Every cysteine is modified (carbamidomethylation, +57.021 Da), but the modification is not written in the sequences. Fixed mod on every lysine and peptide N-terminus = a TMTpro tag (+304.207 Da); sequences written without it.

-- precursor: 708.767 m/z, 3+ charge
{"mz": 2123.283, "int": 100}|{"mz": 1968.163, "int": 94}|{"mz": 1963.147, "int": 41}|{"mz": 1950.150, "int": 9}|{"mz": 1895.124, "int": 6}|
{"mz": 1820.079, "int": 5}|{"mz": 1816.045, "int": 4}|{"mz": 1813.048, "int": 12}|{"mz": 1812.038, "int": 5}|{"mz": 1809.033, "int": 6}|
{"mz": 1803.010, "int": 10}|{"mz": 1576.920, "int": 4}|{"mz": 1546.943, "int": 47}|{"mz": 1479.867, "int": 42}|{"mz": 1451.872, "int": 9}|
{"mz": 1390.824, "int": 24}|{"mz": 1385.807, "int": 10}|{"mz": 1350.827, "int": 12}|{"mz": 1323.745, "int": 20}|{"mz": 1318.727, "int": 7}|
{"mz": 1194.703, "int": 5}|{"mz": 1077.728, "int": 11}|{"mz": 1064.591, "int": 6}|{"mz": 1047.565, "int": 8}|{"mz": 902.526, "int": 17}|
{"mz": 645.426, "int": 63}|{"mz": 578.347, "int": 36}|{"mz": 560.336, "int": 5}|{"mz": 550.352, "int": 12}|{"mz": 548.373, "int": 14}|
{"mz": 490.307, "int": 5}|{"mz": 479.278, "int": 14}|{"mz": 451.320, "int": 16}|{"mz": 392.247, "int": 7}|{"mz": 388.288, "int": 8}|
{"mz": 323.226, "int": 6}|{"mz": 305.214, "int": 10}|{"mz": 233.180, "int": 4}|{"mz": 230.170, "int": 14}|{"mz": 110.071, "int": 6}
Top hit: SSVPVGSEKPPK, 0.99
Mods: only the fixed ones
Share of listed intensity explained: 45%
Bond coverage: 8 of 11
Peptide ends: one end was not made by the enzyme
Order not fixed by the main ion series: P4-V5, G6-E8
Identified fragments: y1 451.320; y2 548.373; y3 645.426; y4 1077.728; y7 1350.827; y9 1546.943; b1 392.247; b2 479.278; b3 578.347; b8 1047.565; b9 1479.867; b10 1576.920; b3-H2O 560.336; a3 550.352; a9 1451.872; internal-PVGSEK 902.526; cleaved tag 305.214

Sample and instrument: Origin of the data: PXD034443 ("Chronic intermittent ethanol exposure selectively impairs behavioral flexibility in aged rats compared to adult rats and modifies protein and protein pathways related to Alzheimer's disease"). The sample was sourced from Rattus norvegicus. Recorded for this sample: material: hippocampus; time: young adult (8 weeks old at start); tmt mix: ethanol gavage and water gavage rats; fraction: 9. Digestion enzyme: trypsin. Data were collected on Q Exactive HF.